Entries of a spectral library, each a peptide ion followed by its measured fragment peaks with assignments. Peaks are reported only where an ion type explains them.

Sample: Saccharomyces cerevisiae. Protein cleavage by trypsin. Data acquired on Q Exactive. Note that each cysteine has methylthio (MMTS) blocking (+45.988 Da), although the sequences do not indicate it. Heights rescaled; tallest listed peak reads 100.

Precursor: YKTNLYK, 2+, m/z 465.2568
74.060=9.1 = imm T
84.081=21.9 = imm K-NH3
86.097=100.0 = imm L/I
129.102=61.9 = y_1-H2O
130.086=7.7 = y_1-NH3
136.075=30.8 = imm Y
147.112=14.7 = y_1
245.124=3.8 = b_4-H2O²⁺
292.163=4.1 = b_2
310.174=7.2 = y_2
329.181=7.2 = int TNL
391.198=3.9 = int NLY
423.260=2.6 = y_3
456.247=2.8 = prec-H2O²⁺
620.337=4.3 = b_5
638.348=15.3 = y_5
766.443=5.4 = y_6
ID confidence: almost certain, 99%

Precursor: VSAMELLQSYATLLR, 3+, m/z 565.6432
136.075=100.0 = imm Y
158.092=12.0 = y_1-NH3
169.097=9.3 = b_2-H2O
175.118=59.9 = y_1
187.143=20.2 = int TL-CO
215.138=10.3 = int TL
240.133=14.7 = b_3-H2O
242.150=14.9 = int LQ
288.201=10.3 = y_2
401.284=13.1 = y_3
502.329=44.9 = y_4
573.369=92.4 = y_5
631.311=13.6 = b_6
736.430=38.0 = y_6
823.464=87.4 = y_7
951.521=48.3 = y_8
ID confidence: almost certain, 99%